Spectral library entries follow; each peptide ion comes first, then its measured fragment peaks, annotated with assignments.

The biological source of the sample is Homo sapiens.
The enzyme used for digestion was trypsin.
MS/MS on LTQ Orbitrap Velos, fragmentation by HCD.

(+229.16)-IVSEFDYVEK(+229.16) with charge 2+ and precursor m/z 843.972
101.10 | 1,
102.06 | 2 <immonium E>,
102.28 | 1,
110.07 | 5,
120.08 | 4 <immonium F>,
136.08 | 7 <immonium Y>,
157.13 | 1,
159.13 | 1,
173.15 | 3,
175.16 | 3,
176.16 | 6,
186.15 | 3,
188.16 | 10,
189.09 | 2 <internal SE-28>,
217.08 | 5 <internal SE>,
218.15 | 2,
229.17 | 4,
229.19 | 1,
230.17 | 100 <tag ion>,
248.18 | 2,
263.10 | 2 <internal FD>,
298.14 | 2,
313.24 | 1,
314.26 | 1,
315.26 | 28 <a1>,
329.18 | 2,
342.25 | 2,
342.27 | 4,
343.25 | 37 <b1>,
374.13 | 2 <internal EFD-18>,
376.28 | 19 <y1>,
392.15 | 2 <internal EFD>,
414.33 | 4 <a2>,
426.17 | 2 <internal FDY>,
442.32 | 18 <b2>,
445.12 | 6,
461.17 | 2,
479.18 | 4 <internal SEFD>,
487.31 | 2 <y2-18>,
495.75 | 2,
501.36 | 2 <a3>,
505.32 | 15 <y2>,
511.34 | 2 <b3-18>,
529.32 | 1,
529.36 | 10 <b3>,
578.25 | 3,
604.39 | 7 <y3>,
630.40 | 7 <a4>,
640.39 | 2 <b4-18>,
658.40 | 12 <b4>,
767.45 | 9 <y4>,
777.47 | 3 <a5>,
805.47 | 3 <b5>,
848.51 | 2,
882.48 | 4 <y5>,
920.49 | 29 <b6>,
1029.55 | 2 <y6>,
1055.56 | 3 <a7>,
1083.56 | 6 <b7>,
1154.63 | 1,
1245.62 | 2 <y8>,
1344.69 | 2 <y9>,
1528.81 | 1,
1529.81 | 2
Reliability: secure, 99%